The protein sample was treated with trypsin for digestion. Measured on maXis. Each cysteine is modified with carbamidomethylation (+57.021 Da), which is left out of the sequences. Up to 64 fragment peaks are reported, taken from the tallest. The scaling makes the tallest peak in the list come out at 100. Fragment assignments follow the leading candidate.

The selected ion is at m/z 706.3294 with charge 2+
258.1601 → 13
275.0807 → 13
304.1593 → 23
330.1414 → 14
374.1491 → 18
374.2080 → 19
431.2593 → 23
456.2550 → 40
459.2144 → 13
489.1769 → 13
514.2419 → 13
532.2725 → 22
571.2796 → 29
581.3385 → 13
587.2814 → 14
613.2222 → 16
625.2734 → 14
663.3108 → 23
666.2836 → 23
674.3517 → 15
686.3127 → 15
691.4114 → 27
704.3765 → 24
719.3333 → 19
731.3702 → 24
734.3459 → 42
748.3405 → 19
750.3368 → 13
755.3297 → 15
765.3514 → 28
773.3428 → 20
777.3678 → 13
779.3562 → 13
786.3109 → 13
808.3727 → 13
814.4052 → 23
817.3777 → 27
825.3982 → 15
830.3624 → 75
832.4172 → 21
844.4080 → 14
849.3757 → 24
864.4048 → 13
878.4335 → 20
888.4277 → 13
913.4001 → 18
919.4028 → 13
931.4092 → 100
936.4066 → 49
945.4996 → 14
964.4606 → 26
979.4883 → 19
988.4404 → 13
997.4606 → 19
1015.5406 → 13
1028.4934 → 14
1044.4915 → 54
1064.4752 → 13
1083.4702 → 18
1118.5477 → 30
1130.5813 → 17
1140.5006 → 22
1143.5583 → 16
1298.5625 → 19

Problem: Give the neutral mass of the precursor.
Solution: It is 1410.644 Da, since (m/z − 1.00728) × 2 gives that value.

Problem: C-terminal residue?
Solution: R, arginine.

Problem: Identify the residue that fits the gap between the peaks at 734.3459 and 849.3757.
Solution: It works out to 115.0298, which fits aspartate (D) (residue mass 115.0269).

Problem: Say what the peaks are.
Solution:
304.1593  y2 +ER
532.2725  y4 +LD
663.3108  y5 +M
734.3459  y6 +A
849.3757  y7 +D
936.4066  y8 +S
1083.4702  y9 +F
1140.5006  y10 +G
1298.5625  y12 +GT

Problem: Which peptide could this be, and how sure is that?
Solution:
1. IGTGFSDAMLDER [confident]

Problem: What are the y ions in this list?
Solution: y2, y4, y5, y6, y7, y8, y9, y10 and y12.

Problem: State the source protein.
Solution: DNA ligase 1 (LIG1, Q42572), residues 672 to 684 (not unique: other genes encoding it, 4).

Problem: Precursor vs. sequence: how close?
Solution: Theoretical m/z 706.3297; mass error -0.5 ppm.

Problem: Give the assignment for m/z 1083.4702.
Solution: m/z 1083.4702, ion y9, the last 9 residues (FSDAMLDER), charge 1+.